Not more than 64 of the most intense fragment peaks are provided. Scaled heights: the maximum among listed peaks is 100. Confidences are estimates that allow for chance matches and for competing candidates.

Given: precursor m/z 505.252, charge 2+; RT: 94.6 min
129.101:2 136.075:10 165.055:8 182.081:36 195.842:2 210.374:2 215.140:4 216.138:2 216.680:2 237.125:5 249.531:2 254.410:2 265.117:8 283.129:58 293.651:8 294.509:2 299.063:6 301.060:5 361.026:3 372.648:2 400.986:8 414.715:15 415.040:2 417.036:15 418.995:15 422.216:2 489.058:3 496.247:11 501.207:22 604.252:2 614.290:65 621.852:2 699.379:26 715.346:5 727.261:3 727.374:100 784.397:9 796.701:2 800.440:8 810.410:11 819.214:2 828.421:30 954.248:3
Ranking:
  DRNDLITY - 95%
Bond coverage: 4 of 7 | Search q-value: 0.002 | Order not fixed by the main ion series: D1-D4
Ion assignments: {"immonium Y": 136.075, "y1": 182.081, "IT internal": 215.140, "y2-H2O": 265.117, "y2": 283.129, "b7²⁺": 414.715, "prec-H2O²⁺": 496.247, "b4": 501.207, "b5": 614.290, "a6": 699.379, "b6": 727.374, "b7-H2O": 810.410, "b7": 828.421}

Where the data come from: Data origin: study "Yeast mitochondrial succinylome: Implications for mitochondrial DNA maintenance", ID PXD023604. The biological source of the sample is Saccharomyces cerevisiae. Mitoplast proteins acetone-precipitated, reduced, alkylated, trypsin-digested, oxidised with H2O2, C18 SPE; 5% kept for protein background, 95% enriched with anti-succinyllysine antibody resin; LC-MS/MS on LTQ Orbitrap Elite. Recorded for this sample: material: mitochondria (mitoplasts); genotype: wild type; extract: anti-succinyllysine enrichment. Digestion protease: trypsin. Fragment spectra were generated by HCD and measured on LTQ Orbitrap Elite.